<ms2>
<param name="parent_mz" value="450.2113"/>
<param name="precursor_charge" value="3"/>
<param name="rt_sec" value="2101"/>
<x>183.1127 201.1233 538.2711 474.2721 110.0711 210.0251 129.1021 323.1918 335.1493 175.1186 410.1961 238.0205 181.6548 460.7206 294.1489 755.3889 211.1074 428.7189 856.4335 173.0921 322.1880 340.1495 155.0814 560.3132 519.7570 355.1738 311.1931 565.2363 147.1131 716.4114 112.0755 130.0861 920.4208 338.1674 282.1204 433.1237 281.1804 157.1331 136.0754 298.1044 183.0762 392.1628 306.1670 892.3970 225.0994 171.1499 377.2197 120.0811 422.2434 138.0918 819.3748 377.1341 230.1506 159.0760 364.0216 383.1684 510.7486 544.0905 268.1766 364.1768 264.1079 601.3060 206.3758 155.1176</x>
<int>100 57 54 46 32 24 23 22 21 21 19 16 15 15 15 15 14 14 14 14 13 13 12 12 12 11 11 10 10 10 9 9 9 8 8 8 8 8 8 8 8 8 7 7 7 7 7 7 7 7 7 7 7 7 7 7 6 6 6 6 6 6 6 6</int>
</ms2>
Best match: EVEATGSHPFM[Oxidation]K
Conf.: 0.99
Alternative assignments: -
Mods: oxidation on M11
Monoisotopic mass: 1347.6129 Da
Precursor error: -0.6 ppm
Intensity explained: 47%
Bonds covered: 6 of 11
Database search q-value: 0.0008
Protein: Replicative DNA helicase DnaB (dnaB, P9WMR3)
Residues: 465-476
Order not fixed by the main ion series: E1-A4, G6-S7, P9-F10
Fragment annotation: imm(H) (110.0711), imm(F) (120.0811), y_1-H2O (129.1021), y_1-NH3 (130.0861), y_1 (147.1131), a_2 (201.1233), b_2-H2O (211.1074), y_2-CH4SO (230.1506), internal-GSH-H2O (264.1079), internal-GSH (282.1204), y_2 (294.1489), y_5-CH4SO 2+ (306.1670), y_5 2+ (338.1674), b_3-H2O (340.1495), y_3-CH4SO (377.2197), internal-TGSH (383.1684), internal-PFM[Oxidation] (392.1628), y_7 2+ (410.1961), y_8-CH4SO 2+ (428.7189), y_8 2+ (460.7206), y_4-CH4SO (474.2721), y_4 (538.2711), y_7-CH4SO (755.3889), y_7 (819.3748), y_8-CH4SO (856.4335), y_8 (920.4208)

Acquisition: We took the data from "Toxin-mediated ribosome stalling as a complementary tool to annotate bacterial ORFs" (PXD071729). This one is from Mycobacterium tuberculosis H37Rv. Proteolysis: trypsin. The mass spectrometer used for acquisition was Orbitrap Eclipse.